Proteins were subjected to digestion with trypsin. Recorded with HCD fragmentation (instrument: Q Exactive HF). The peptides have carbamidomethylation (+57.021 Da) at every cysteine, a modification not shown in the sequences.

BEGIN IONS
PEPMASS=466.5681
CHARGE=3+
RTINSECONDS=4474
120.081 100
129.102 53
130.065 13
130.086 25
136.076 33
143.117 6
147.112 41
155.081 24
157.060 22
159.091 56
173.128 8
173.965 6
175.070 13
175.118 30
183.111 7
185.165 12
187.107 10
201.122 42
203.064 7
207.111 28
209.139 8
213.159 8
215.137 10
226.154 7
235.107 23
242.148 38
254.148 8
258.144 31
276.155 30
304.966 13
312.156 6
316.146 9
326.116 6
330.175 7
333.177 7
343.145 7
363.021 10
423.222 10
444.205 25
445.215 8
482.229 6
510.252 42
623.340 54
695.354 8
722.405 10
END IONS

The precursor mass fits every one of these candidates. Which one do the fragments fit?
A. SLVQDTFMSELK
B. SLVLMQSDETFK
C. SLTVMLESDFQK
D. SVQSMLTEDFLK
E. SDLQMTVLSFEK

Selected: E, SDLQMTVLSFEK. Compare the matched b and y ions: 2 for A, 2 for B, 2 for C, 2 for D and 9 for E.

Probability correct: 99%
Peaks accounted for:
ion	m/z
immonium F	120.081
y1-H2O	129.102
y2-NH3++	130.065
y1-NH3	130.086
y1	147.112
TV-CO internal	173.128
a2	175.070
TV-H2O internal	183.111
VL-CO internal	185.165
TV internal	201.122
b2	203.064
SF-CO internal	207.111
VL internal	213.159
SF internal	235.107
LQ internal	242.148
y2-H2O	258.144
y2	276.155
b3	316.146
y3	423.222
b4	444.205
y4	510.252
y5	623.340
y6	722.405